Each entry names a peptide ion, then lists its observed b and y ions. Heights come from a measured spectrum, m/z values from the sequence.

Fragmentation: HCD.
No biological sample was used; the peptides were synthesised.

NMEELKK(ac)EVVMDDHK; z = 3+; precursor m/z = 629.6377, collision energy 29
<pre>
147.11:17.00 <y1>
246.09:34.01 <b2>
284.17:40.99 <y2>
323.14:2.00 <y5(2+)>
372.67:7.00 <y6(2+)>
373.18:2.00 <b6(2+)>
375.13:14.00 <b3>
399.20:14.00 <y3>
458.23:8.00 <b7(2+)>
486.73:2.00 <y8(2+)>
504.18:7.00 <b4>
514.23:18.01 <y4>
522.76:16.00 <b8(2+)>
571.78:6.00 <y9(2+)>
572.29:8.00 <b9(2+)>
617.26:5.00 <b5>
635.83:25.00 <y10(2+)>
645.27:70.02 <y5>
692.37:29.00 <y11(2+)>
744.33:73.00 <y6>
745.35:14.00 <b6>
756.89:32.01 <y12(2+)>
821.41:100.00 <y13(2+)>
843.40:26.00 <y7>
886.93:13.00 <y14(2+)>
915.46:7.00 <b7>
972.45:20.00 <y8>
1044.50:18.01 <b8>
1142.55:20.00 <y9>
1143.57:15.00 <b9>
</pre>

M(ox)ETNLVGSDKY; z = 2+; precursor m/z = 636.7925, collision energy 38
<pre>
182.08:11.00 <y1>
277.09:83.98 <b2>
310.18:75.98 <y2>
378.13:25.00 <b3>
425.20:26.00 <y3>
492.18:20.00 <b4>
512.24:20.00 <y4>
569.26:100.00 <y5>
605.26:27.00 <b5>
668.33:43.99 <y6>
704.33:1.00 <b6>
781.41:14.00 <y7>
895.45:11.00 <y8>
996.50:12.00 <y9>
1125.54:3.00 <y10>
</pre>

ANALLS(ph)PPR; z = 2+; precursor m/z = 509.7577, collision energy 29
<pre>
175.12:10.00 <y1>
186.09:97.02 <b2>
257.12:100.00 <b3>
272.17:4.00 <y2>
369.22:85.99 <y3>
370.21:17.00 <b4>
381.70:9.00 <y6(2+)>
483.29:2.00 <b5>
536.22:34.01 <y4>
649.31:54.98 <y5>
762.39:38.99 <y6>
833.43:38.99 <y7>
</pre>

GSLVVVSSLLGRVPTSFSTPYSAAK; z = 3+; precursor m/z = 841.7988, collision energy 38
<pre>
145.06:6.38 <b2>
147.11:44.68 <y1>
218.15:55.32 <y2>
258.14:63.82 <b3>
270.14:14.89 <y5(2+)>
289.19:36.18 <y3>
357.21:89.36 <b4>
376.22:55.32 <y4>
456.28:34.03 <b5>
539.28:8.51 <y5>
555.35:4.25 <b6>
636.34:100.00 <y6>
737.38:12.77 <y7>
784.91:8.51 <y15(2+)>
824.41:17.02 <y8>
841.45:12.77 <y16(2+)>
941.51:6.38 <y18(2+)>
985.02:12.77 <y19(2+)>
1034.56:8.51 <y20(2+)>
1058.52:10.64 <y10>
1084.09:10.64 <y21(2+)>
1159.56:10.64 <y11>
1168.70:19.15 <b12>
1256.62:17.02 <y12>
1267.77:4.25 <b13>
1568.81:4.25 <y15>
</pre>

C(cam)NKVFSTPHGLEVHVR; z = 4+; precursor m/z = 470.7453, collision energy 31
<pre>
175.12:35.01 <y1>
206.13:39.99 <y3(2+)>
255.66:37.99 <y4(2+)>
274.19:33.01 <y2>
275.08:16.00 <b2>
316.18:15.00 <y8(3+)>
348.53:62.01 <y9(3+)>
368.68:3.00 <b6(2+)>
403.18:15.00 <b3>
405.24:20.00 <y7(2+)>
411.25:37.99 <y3>
460.25:13.00 <y12(3+)>
473.76:100.00 <y8(2+)>
502.24:28.00 <b4>
510.31:17.00 <y4>
522.29:75.00 <y9(2+)>
536.26:5.00 <b14(3+)>
564.77:5.00 <b10(2+)>
572.81:11.00 <y10(2+)>
616.33:27.00 <y11(2+)>
621.31:11.00 <b11(2+)>
639.36:23.00 <y5>
649.31:20.00 <b5>
685.83:22.00 <b12(2+)>
689.86:32.01 <y12(2+)>
736.34:6.00 <b6>
739.40:4.00 <y13(2+)>
752.44:12.00 <y6>
809.46:56.98 <y7>
837.39:4.00 <b7>
946.52:6.00 <y8>
1043.57:4.00 <y9>
</pre>

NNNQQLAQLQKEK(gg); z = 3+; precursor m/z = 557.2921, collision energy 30
<pre>
229.09:15.00 <b2>
261.16:25.00 <y1>
323.68:5.00 <y4(2+)>
343.14:15.00 <b3>
380.22:10.00 <y5(2+)>
390.20:12.00 <y2>
444.25:12.00 <y6(2+)>
471.19:23.00 <b4>
479.77:11.00 <y7(2+)>
518.29:66.02 <y3>
536.31:8.00 <y8(2+)>
599.25:91.02 <b5>
600.34:6.00 <y9(2+)>
646.35:72.02 <y4>
664.37:11.00 <y10(2+)>
712.34:39.99 <b6>
721.39:4.00 <y11(2+)>
759.44:100.00 <y5>
778.41:28.00 <y12(2+)>
783.37:30.00 <b7>
887.49:45.00 <y6>
911.43:23.00 <b8>
958.53:32.01 <y7>
1071.62:10.00 <y8>
</pre>

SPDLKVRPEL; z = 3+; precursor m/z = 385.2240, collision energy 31
<pre>
132.10:21.00 <y1>
185.09:32.01 <b2>
300.12:25.00 <b3>
358.20:15.00 <y3>
371.23:18.99 <y6(2+)>
427.78:14.00 <y7(2+)>
485.29:18.99 <y8(2+)>
514.30:32.01 <y4>
533.82:18.99 <y9(2+)>
613.37:100.00 <y5>
741.46:58.01 <y6>
854.55:36.01 <y7>
969.57:31.01 <y8>
</pre>

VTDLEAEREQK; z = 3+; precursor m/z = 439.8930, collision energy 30
<pre>
138.09:4.00 <y2(2+)>
147.11:10.00 <y1>
201.12:58.01 <b2>
275.17:9.00 <y2>
316.15:2.00 <b3>
380.70:8.00 <y6(2+)>
445.22:20.00 <y7(2+)>
501.76:50.00 <y8(2+)>
559.28:68.99 <y9(2+)>
560.32:11.00 <y4>
609.80:100.00 <y10(2+)>
689.36:12.00 <y5>
760.39:37.99 <y6>
889.44:35.01 <y7>
1002.52:10.00 <y8>
1117.55:2.00 <y9>
</pre>

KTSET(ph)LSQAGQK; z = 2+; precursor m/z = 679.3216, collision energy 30
<pre>
147.11:46.15 <y1>
230.15:42.30 <b2>
275.17:9.61 <y2>
332.19:48.08 <y3>
403.23:38.45 <y4>
446.22:38.45 <b4>
531.29:23.08 <y5>
615.27:19.23 <y11(2+)>
618.32:100.00 <y6>
627.24:5.77 <b5>
731.40:71.17 <y7>
740.32:13.46 <b6>
912.42:13.46 <y8>
955.41:11.54 <b8>
1026.45:13.46 <b9>
1041.46:7.69 <y9>
1083.47:9.61 <b10>
1128.49:53.85 <y10>
1211.53:28.85 <b11>
1229.54:50.00 <y11>
</pre>

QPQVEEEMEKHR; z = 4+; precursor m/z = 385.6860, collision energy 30
<pre>
175.12:80.86 <y1>
220.64:7.45 <y3(2+)>
226.12:25.54 <b2>
285.16:3.19 <y4(2+)>
312.18:100.00 <y2>
350.68:42.55 <y5(2+)>
354.18:84.03 <b3>
415.20:30.86 <y6(2+)>
440.27:74.46 <y3>
453.25:17.02 <b4>
471.23:37.23 <y11(3+)>
479.72:45.75 <y7(2+)>
544.25:23.40 <y8(2+)>
569.32:67.04 <y4>
700.36:46.80 <y5>
829.40:20.21 <y6>
</pre>